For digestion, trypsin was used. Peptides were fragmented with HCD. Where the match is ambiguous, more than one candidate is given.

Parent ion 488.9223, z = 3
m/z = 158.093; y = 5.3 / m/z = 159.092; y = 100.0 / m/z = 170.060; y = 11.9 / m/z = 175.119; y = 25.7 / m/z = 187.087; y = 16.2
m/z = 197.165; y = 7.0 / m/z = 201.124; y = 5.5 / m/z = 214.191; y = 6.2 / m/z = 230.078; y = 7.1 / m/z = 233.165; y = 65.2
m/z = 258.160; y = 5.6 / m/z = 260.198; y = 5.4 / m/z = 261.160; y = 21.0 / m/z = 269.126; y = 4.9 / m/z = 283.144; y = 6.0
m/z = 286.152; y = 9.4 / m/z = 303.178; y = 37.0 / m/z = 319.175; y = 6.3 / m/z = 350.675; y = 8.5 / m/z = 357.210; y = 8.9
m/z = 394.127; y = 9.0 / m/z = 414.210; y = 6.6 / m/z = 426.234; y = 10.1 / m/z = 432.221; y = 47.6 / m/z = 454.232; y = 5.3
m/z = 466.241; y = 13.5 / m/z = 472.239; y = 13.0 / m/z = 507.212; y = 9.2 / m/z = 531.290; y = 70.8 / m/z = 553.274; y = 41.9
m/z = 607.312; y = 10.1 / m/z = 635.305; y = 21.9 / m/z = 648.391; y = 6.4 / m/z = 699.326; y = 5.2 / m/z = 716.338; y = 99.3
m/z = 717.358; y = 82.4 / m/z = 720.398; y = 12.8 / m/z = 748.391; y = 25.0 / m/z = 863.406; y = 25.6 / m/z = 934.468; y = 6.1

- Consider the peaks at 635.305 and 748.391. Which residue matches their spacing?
  The observed gap, 113.086, agrees with the residue mass of leucine or isoleucine (L/I), 113.084.

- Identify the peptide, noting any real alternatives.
  KIDDYLWVEQR [99%]

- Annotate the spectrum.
  175.119 y1, 303.178 y2, 432.221 y3, 531.290 y4, 357.210 b3, 472.239 b4, 635.305 b5, 748.391 b6, 934.468 b7, 158.093 y1-NH3, 286.152 y2-NH3, 414.210 y3-H2O, 350.675 y5-NH3++, 454.232 b4-H2O, 214.191 a2, 607.312 a5, 720.398 a6, 394.127 internal DDY, 507.212 internal IDDY, 159.092 Imm-W
Likely interfering peptide: LFYSFGSR/2 at m/z 488.75, with 261.160 b2, 319.175 y3, 466.241 y4, 553.274 y5, 716.338 y6, 863.406 y7